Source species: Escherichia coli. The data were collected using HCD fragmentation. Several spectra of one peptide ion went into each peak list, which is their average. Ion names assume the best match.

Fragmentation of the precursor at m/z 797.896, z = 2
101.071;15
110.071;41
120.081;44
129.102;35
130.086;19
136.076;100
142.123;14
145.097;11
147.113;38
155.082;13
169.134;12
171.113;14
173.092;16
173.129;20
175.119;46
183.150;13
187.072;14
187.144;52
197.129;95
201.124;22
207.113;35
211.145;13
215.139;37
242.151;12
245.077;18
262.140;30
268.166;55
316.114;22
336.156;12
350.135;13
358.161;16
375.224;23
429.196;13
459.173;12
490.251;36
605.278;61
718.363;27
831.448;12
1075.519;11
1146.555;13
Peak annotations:
147.113,y1
262.140,y2
375.224,y3
490.251,y4
605.278,y5
718.363,y6
831.448,y7
1075.519,y9
1146.555,y10
215.139,b2
129.102,y1-18
130.086,y1-17
197.129,b2-18
268.166,b3-18
187.144,a2
145.097,internal TA-28
155.082,internal TA-18
173.092,internal TA
187.072,internal AD
245.077,internal DE
316.114,internal ADE
336.156,internal TAY
350.135,internal YAD
358.161,internal DEL
429.196,internal ADEL
459.173,internal N(deam)DLD
136.076,Imm-Y
Possible sequences: {"ITAYADELLN(deam)DLDK": "99%"}
Elemental formula: C70H111N15O27 | Intensity explained: 73% | Bonds covered: 10 of 13 | Source protein: Leucine--tRNA ligase (leuS, P07813) | Protein positions: 195-208 | Order taken from the database: I1-T2, A3-Y4, D6-E7